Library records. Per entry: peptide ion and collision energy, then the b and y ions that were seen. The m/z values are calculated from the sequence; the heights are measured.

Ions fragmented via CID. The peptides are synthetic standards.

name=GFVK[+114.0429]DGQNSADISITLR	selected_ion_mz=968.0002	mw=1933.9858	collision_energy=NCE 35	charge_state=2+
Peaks
288.2030	30 <y2>
304.1656	20 <b3>
389.2507	400 <y3>
502.3347	150 <y4>
545.2986	20 <y10(2+)>
546.3035	190 <b4>
559.7649	10 <b10(2+)>
589.3668	999 <y5>
661.3304	230 <b5>
702.4509	599 <y6>
718.3519	40 <b6>
816.4210	639 <y14(2+)>
817.4778	470 <y7>
824.4023	10 <b15(2+)>
846.4105	170 <b7>
865.9552	170 <y15(2+)>
888.5149	260 <y8>
939.4894	60 <y16(2+)>
960.4534	30 <b8>
975.5469	280 <y9>
1047.4854	70 <b9>
1089.5898	390 <y10>
1118.5225	130 <b10>
1217.6484	90 <y11>
1233.5494	220 <b11>
1274.6699	569 <y12>
1346.6335	420 <b12>
1389.6969	589 <y13>
1433.6655	90 <b13>
1546.7496	220 <b14>
1631.8347	40 <y14>
1647.7972	40 <b15>
1760.8813	100 <b16>
END

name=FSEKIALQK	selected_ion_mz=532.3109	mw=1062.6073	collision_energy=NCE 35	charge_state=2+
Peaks
235.1077	30 <b2>
246.6263	30 <b4(2+)>
275.1714	140 <y2>
303.1683	20 <b5(2+)>
338.6869	30 <b6(2+)>
350.7394	10 <y6(2+)>
364.1503	40 <b3>
388.2554	270 <y3>
395.2289	40 <b7(2+)>
415.2607	50 <y7(2+)>
458.7767	40 <y8(2+)>
459.2926	480 <y4>
492.2453	150 <b4>
572.3766	430 <y5>
605.3293	240 <b5>
676.3665	370 <b6>
789.4505	999 <b7>
829.5142	30 <y7>
916.5462	80 <y8>
917.5091	759 <b8>
END

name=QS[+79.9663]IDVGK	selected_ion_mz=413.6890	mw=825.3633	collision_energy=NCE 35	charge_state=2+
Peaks
147.1128	80 <y1>
204.1343	999 <y2>
209.6185	10 <y4(2+)>
266.1605	350 <y5(2+)>
296.0642	30 <b2>
303.2027	799 <y3>
349.6597	20 <y6(2+)>
418.2296	300 <y4>
524.1752	210 <b4>
531.3137	80 <y5>
623.2437	20 <b5>
680.2651	30 <b6>
698.3121	30 <y6>
END

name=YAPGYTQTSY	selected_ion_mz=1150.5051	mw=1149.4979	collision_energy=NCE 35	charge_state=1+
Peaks
599.2672	20 <y5>
781.3515	30 <b7>
882.3992	40 <b8>
916.4047	999 <y8>
969.4312	60 <b9>
END

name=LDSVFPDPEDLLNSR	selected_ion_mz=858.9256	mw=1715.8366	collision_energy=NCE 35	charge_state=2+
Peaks
316.1503	20 <b3>
376.1939	60 <y3>
415.2187	20 <b4>
489.2780	20 <y4>
562.2871	110 <b5>
578.2856	40 <y10(2+)>
602.3621	30 <y5>
651.8199	250 <y11(2+)>
701.3541	20 <y12(2+)>
717.3890	20 <y6>
744.8701	30 <y13(2+)>
774.3668	60 <b7>
802.3835	90 <y14(2+)>
943.4843	160 <y8>
1000.4622	10 <b9>
1058.5112	40 <y9>
1115.4891	20 <b10>
1155.5641	999 <y10>
1228.5732	10 <b11>
1302.6324	210 <y11>
1341.6572	20 <b12>
END

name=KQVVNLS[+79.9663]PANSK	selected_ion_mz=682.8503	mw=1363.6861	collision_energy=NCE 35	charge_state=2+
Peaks
234.1448	90 <y2>
257.1608	90 <b2>
341.7159	90 <b6(2+)>
342.1416	60 <y6(2+)>
348.1878	110 <y3>
356.2292	190 <b3>
398.6837	30 <y7(2+)>
419.2249	70 <y4>
425.2151	90 <b7(2+)>
455.2976	310 <b4>
473.7415	50 <b8(2+)>
505.2393	20 <y9(2+)>
509.2601	270 <b9(2+)>
516.2776	999 <y5>
554.7736	110 <y10(2+)>
566.2816	140 <b10(2+)>
569.3406	300 <b5>
609.7975	190 <b11(2+)>
618.8029	190 <y11(2+)>
796.3600	130 <y7>
849.4230	60 <b7>
910.4030	130 <y8>
1009.4714	240 <y9>
1017.5129	110 <b9>
1108.5398	110 <y10>
1131.5558	70 <b10>
1218.5878	460 <b11>
1236.5984	260 <y11>
END

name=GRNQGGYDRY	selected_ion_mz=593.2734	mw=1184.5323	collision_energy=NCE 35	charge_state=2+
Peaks
214.1299	57 <b2>
328.1728	57 <b3>
338.1823	771 <y2>
453.2092	57 <y3>
456.2314	57 <b4>
502.7365	342 <b9(2+)>
513.2528	57 <b5>
570.2743	86 <b6>
616.2725	29 <y4>
673.2940	86 <y5>
730.3155	257 <y6>
733.3376	114 <b7>
848.3646	999 <b8>
858.3741	86 <y7>
972.4170	171 <y8>
END